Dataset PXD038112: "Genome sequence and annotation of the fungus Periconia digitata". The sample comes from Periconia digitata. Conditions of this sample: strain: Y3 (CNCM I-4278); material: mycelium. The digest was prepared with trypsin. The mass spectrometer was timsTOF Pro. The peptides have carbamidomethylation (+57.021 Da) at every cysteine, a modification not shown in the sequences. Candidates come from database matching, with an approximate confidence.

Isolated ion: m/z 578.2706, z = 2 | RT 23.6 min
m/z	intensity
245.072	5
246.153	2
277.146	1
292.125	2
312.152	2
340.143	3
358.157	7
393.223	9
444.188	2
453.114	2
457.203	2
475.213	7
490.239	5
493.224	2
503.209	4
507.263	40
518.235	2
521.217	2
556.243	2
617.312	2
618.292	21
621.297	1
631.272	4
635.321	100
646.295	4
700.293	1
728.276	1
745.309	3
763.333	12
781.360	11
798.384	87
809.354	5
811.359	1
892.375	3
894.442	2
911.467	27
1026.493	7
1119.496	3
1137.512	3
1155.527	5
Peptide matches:
1. EDLYQNFAR: 0.99
Modifications: none | Monoisotopic mass: 1154.5356 Da | Explained intensity: 90% | Bonds covered: 7 of 8 | Protein: Elongation factor 2 (PDIGIT_LOCUS278, A0A9W4XJB9) | Residues: 173-181 | Species: Periconia digitata | Neutral mass: 1154.527 Da | Order taken from the database: A8-R9
Fragment matches: 245.072: b2, 246.153: y2, 292.125: int(YQ), 340.143: b3-18, 358.157: b3, 393.223: y3, 490.239: y4-17, 493.224: a4, 503.209: b4-18, 507.263: y4, 521.217: b4, 618.292: y5-17, 631.272: b5-18, 635.321: y5, 745.309: b6-18, 763.333: b6, 781.360: y6-17, 798.384: y6, 892.375: b7-18, 894.442: y7-17, 911.467: y7, 1026.493: y8, 1155.527: precursor